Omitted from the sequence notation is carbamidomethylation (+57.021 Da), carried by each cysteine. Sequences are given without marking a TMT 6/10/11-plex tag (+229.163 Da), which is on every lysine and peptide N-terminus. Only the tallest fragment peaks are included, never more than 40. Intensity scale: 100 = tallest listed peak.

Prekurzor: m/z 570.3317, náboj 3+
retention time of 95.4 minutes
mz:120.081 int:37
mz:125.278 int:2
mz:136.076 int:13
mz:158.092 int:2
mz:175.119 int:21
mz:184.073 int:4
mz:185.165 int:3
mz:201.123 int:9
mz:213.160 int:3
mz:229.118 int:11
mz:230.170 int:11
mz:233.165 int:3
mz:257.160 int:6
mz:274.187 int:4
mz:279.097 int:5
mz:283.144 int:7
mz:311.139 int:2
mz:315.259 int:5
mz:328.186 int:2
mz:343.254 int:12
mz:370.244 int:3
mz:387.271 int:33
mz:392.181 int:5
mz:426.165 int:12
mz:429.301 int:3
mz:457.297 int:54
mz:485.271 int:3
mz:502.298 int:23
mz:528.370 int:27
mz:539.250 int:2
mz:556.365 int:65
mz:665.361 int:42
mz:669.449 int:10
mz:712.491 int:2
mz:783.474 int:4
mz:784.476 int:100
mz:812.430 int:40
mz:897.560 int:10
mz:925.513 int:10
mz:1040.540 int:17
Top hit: INVLDIFYDLVR
Confidence: 0.99
Modifications: only the fixed ones | Molecular formula: C78[13C]4H130N17[15N]O21 | Mass error: -1.7 ppm | Cleavages seen: 11 of 11 | Source protein: small monomeric GTPase (LOC115557768, A0ABZ3NPP3) | Protein positions: 152-163
Annotated peaks:
| m/z | ion |
|---|---|
| 120.081 | imm(F) |
| 136.076 | imm(Y) |
| 158.092 | y1-NH3 |
| 175.119 | y1 |
| 185.165 | VL-CO internal |
| 201.123 | LD-CO internal |
| 213.160 | VL internal |
| 229.118 | LD internal |
| 230.170 | intact tag |
| 257.160 | y2-NH3 |
| 274.187 | y2 |
| 279.097 | YD internal |
| 283.144 | FY-CO internal |
| 311.139 | FY internal |
| 315.259 | a1 |
| 328.186 | VLD internal |
| 343.254 | b1 |
| 370.244 | y3-NH3 |
| 387.271 | y3 |
| 392.181 | YDL internal |
| 426.165 | FYD internal |
| 429.301 | a2 |
| 457.297 | b2 |
| 485.271 | y4-NH3 |
| 502.298 | y4 |
| 528.370 | a3 |
| 539.250 | DIFY internal |
| 556.365 | b3 |
| 665.361 | y5 |
| 669.449 | b4 |
| 784.476 | b5 |
| 812.430 | y6 |
| 897.560 | b6 |
| 925.513 | y7 |
| 1040.540 | y8 |

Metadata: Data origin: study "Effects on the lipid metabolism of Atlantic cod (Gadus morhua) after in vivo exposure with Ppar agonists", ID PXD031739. The material is from Gadus morhua. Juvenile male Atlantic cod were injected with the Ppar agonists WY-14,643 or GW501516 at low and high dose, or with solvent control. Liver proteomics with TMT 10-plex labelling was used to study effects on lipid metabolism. Sample conditions: material: liver. Digestion protease: trypsin. MS/MS on Q Exactive, fragmentation by HCD.